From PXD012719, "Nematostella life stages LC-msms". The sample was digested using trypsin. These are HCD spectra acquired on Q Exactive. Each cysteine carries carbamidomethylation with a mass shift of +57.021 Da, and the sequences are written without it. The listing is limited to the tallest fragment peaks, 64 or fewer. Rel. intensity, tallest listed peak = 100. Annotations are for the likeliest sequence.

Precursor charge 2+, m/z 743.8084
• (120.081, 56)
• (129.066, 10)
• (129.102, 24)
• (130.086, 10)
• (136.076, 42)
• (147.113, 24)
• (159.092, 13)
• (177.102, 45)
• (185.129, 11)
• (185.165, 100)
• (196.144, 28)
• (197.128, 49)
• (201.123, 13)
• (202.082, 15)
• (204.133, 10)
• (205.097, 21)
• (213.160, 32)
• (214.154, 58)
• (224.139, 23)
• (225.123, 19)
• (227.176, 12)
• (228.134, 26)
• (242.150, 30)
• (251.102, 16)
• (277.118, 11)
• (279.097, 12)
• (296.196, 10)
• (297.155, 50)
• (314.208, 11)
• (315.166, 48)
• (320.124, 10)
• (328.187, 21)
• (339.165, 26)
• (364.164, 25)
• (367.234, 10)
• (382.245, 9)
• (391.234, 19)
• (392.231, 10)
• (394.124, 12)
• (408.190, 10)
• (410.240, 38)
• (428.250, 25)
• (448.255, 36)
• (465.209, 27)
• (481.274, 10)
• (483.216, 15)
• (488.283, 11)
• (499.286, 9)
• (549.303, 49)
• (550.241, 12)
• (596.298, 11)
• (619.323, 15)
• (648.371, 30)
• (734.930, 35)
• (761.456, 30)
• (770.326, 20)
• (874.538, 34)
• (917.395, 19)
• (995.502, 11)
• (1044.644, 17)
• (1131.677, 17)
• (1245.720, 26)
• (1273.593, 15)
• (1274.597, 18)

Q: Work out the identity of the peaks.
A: 120.081 imm(F); 129.102 y(1)-H2O; 130.086 y(1)-NH3; 136.076 imm(Y); 147.113 y(1); 159.092 imm(W); 177.102 a(2); 204.133 y(2); 205.097 b(2); 320.124 b(3); 364.164 y(3); 550.241 y(4); 770.326 y(6); 917.395 y(7)

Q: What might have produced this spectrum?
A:
1. GFDSYFGYWCGK: very strong

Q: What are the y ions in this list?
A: y1, y2, y3, y4, y6 and y7.

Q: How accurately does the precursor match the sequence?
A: Error in ppm: -0.1 (calculated m/z 743.8084).